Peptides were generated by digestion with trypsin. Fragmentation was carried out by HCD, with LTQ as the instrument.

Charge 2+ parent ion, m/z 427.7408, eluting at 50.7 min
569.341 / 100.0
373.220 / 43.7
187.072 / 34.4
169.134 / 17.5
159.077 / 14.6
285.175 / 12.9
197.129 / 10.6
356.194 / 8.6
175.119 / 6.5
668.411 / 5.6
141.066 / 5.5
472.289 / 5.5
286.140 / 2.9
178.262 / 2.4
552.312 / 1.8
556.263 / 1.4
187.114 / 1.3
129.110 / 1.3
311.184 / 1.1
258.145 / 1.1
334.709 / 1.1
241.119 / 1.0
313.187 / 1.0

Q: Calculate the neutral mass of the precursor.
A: The m/z less the proton mass (1.00728), all multiplied by 2, is 853.467 Da.

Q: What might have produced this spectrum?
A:
#1 GEVPVPTR	0.99

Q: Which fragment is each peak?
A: a2+ at 159.077, VP-CO internal at 169.134, y1+ at 175.119, b2+ at 187.072, VP internal at 197.129, a3+ at 258.145, y5++ at 285.175, b3+ at 286.140, y6++ at 334.709, y3-NH3+ at 356.194, y3+ at 373.220, y4+ at 472.289, y5-NH3+ at 552.312, y5+ at 569.341, y6+ at 668.411